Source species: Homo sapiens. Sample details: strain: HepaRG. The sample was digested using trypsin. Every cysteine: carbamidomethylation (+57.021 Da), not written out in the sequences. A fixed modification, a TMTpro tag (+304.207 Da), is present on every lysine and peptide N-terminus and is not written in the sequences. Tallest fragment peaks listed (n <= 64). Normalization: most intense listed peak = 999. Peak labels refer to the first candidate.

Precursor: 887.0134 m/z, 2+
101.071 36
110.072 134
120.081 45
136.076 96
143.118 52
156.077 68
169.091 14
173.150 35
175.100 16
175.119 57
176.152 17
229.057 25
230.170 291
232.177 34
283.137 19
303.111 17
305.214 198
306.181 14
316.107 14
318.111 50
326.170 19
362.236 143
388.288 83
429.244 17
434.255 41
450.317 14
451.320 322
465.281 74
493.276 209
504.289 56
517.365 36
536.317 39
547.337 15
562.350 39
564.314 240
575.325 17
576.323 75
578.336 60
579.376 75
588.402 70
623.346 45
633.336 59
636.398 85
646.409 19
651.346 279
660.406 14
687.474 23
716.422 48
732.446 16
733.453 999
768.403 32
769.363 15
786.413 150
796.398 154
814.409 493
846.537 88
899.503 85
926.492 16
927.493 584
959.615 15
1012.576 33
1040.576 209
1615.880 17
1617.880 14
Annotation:
- y1, 451.320
- y2, 579.376
- y3, 636.398
- y4, 733.453
- y5, 846.537
- y6, 959.615
- b1, 362.236
- b2, 493.276
- b3, 564.314
- b4, 651.346
- b5, 814.409
- b6, 927.493
- b7, 1040.576
- y2-NH3, 562.350
- y4-NH3, 716.422
- b4-H2O, 633.336
- b5-H2O, 796.398
- a2, 465.281
- a3, 536.317
- a5, 786.413
- a6, 899.503
- a7, 1012.576
- immonium Q, 101.071
- immonium Y, 136.076
- tag ion, 305.214
ID: GMASYLLPGQK - 99%
Formula: C68[13C]14H135N15[15N]4O21S | Mass error: -1.6 ppm | Bonds covered: 10 of 10 | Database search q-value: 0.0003 | Source protein: Constitutive coactivator of peroxisome proliferator-activated receptor gamma (FAM120B, Q96EK7) | Protein positions: 300-310 | Organism: Homo sapiens | Observed mass: 1772.012 Da